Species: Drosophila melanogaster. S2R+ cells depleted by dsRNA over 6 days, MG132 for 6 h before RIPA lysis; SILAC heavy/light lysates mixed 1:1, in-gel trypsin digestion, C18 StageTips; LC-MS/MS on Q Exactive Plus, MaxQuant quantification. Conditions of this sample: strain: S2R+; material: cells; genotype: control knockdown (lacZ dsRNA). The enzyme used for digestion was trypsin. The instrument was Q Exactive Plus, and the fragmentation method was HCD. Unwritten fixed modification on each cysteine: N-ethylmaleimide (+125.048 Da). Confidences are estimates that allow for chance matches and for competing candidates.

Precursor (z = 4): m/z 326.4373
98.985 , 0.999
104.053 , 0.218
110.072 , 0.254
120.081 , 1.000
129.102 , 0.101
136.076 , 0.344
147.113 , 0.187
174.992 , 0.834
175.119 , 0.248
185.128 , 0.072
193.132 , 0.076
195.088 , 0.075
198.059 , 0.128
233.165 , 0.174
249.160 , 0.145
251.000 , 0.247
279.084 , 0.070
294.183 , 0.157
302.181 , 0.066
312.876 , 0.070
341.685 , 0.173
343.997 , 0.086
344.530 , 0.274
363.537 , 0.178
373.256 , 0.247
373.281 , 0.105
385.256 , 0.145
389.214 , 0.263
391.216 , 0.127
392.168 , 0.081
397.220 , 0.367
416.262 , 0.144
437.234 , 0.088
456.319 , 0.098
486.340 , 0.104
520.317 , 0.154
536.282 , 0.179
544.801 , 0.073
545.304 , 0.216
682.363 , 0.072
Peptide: ITGHLVHELQR
Probability: 99%
PTMs: none
Precursor mass error: -0.2 ppm
Share of listed intensity explained: 25%
Protein match: HL08109p (Acaa, Q9VL70)
Precursor neutral mass: 1301.720 Da
Order not fixed by the main ion series: H4-L5, L9-Q10
Peak labels:
mz,ion
110.072,imm H
175.119,y1+
302.181,b6-H2O++
341.685,y5++
344.530,y8+++
363.537,y9+++
391.216,y6++
397.220,y10+++
416.262,y3+
544.801,y9++
545.304,y4+
682.363,y5+